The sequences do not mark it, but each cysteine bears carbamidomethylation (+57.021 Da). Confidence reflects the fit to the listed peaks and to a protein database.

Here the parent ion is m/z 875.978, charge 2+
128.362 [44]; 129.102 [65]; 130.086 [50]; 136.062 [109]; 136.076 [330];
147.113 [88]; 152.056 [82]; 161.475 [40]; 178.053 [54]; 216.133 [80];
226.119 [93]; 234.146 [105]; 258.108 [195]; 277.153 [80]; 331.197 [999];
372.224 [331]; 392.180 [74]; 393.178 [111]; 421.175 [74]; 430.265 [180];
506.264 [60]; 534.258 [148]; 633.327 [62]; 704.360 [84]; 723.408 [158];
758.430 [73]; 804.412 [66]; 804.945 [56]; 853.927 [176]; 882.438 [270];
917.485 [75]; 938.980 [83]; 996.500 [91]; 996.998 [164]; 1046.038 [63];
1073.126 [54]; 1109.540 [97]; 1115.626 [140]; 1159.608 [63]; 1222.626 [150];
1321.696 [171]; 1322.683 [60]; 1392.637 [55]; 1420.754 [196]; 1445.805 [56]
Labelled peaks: 147.113 [y1], 234.146 [y2], 331.197 [y3], 430.265 [y4], 1445.805 [y13], 723.408 [y13++], 804.945 [y14++], 1109.540 [b10], 1222.626 [b11], 1321.696 [b12], 1420.754 [b13], 129.102 [y1-H2O], 130.086 [y1-NH3], 216.133 [y2-H2O], 136.076 [imm Y]
Likeliest peptide: AAYPINHIDNIVVPSK - secure, 99%
Modifications: none; Chemical formula: C80H127N21O23; Calculated monoisotopic mass: 1749.9414 Da; Explained intensity: 47%; Backbone bonds with an ion: 8 of 15; Observed mass: 1749.941 Da; Order taken from the database: P4-N10
Another precursor seems to contribute: AADYLVDIGPGAGEHGGQIVSSGTPQK, 3+, precursor 875.44. Ions: 258.108 [b3], 372.224 [y3], 421.175 [b4], 534.258 [b5], 633.327 [b6], 704.360 [y7]

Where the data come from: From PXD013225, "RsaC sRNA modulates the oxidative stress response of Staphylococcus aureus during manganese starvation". Sample origin: Staphylococcus aureus. Sample conditions: material: cytoplasmic proteins; method: label-free nanoLC-MS/MS. The sample was digested using trypsin.